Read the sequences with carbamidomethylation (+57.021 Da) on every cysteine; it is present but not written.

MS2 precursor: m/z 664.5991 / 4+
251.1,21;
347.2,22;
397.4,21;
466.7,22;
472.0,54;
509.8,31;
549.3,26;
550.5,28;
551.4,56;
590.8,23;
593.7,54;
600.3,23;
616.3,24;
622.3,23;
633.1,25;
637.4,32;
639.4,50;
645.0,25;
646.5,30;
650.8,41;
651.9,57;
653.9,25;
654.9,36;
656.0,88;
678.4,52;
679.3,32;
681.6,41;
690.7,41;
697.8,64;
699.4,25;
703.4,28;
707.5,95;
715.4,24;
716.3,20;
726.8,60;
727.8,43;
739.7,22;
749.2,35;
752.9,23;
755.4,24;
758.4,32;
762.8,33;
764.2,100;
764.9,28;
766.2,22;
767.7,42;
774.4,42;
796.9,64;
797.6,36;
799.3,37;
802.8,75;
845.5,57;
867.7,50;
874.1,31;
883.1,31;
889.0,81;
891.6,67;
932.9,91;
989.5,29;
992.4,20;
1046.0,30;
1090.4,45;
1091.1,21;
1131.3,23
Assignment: HLNLAENSSYIHVYRELEQAIR 99%
Mods: none
Molecular formula: C117H183N35O36
Calculated monoisotopic mass: 2654.3565 Da
Precursor mass error: +4.1 ppm
Backbone bonds with an ion: 13 of 21
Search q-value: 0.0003
Protein: Protein kinase C and casein kinase substrate in neurons protein 1 (Pacsin1, Q9Z0W5)
Protein's organism: Rattus norvegicus
Observed mass: 2654.367 Da
Order not shown by the fragments: H1-L2, N3-L4, Y14-R15, E16-L17, E18-R22
Interpreted peaks: 616.3 is y5, 707.5 is y11++, 472.0 is y11+++, 764.2 is y12++, 509.8 is y12+++, 845.5 is y13++, 889.0 is y14++, 932.9 is y15++, 989.5 is y16++, 703.4 is y17+++, 726.8 is y18+++, 251.1 is b2, 549.3 is b5, 678.4 is b6, 690.7 is b12++, 739.7 is b13++, 600.3 is b15+++, 347.2 is b3-H2O

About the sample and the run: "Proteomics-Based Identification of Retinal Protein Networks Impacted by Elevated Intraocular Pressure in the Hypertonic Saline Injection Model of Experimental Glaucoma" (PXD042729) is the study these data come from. The analysed material came from Rattus norvegicus. Enzyme used for proteolysis: trypsin. Spectrometer: LTQ Orbitrap Velos. Low-resolution MS/MS; allow 0.5 m/z on fragment masses.